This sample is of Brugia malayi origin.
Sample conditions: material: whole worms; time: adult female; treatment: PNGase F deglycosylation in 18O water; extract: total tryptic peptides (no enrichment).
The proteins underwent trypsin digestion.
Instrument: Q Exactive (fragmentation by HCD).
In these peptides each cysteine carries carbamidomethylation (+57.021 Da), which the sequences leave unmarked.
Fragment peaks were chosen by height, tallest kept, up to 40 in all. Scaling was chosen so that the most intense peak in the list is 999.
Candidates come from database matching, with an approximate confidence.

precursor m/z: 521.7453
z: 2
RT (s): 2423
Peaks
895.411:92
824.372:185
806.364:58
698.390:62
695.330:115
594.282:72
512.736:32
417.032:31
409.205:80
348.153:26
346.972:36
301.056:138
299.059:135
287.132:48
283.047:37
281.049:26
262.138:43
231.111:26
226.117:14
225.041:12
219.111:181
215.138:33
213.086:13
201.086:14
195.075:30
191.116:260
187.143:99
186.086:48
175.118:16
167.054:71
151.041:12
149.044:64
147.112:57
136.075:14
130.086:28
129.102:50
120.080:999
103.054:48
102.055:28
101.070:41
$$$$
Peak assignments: 147.11: y1 | 262.14: y2 | 409.21: y3 | 594.28: y5 | 695.33: y6 | 824.37: y7 | 895.41: y8 | 219.11: b2 | 348.15: b3 | 129.10: y1-H2O | 130.09: y1-NH3 | 806.36: y7-H2O | 191.12: a2 | 512.74: precursor-H2O++ | 186.09: int GQ | 201.09: int AE | 287.13: int TGQ | 101.07: imm. Q | 102.06: imm. E | 120.08: imm. F
Best match: FAETGQFDK (99%)
Calculated monoisotopic mass: 1041.4767 Da | Mass error: -0.6 ppm | Share of listed intensity explained: 73% | Backbone bonds with an ion: 7 of 8 | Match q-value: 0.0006 | From protein: Clathrin heavy chain (bma-chc-1, A0A0H5SLM6) | Residues: 492-500 | Order not shown by the fragments: G5-Q6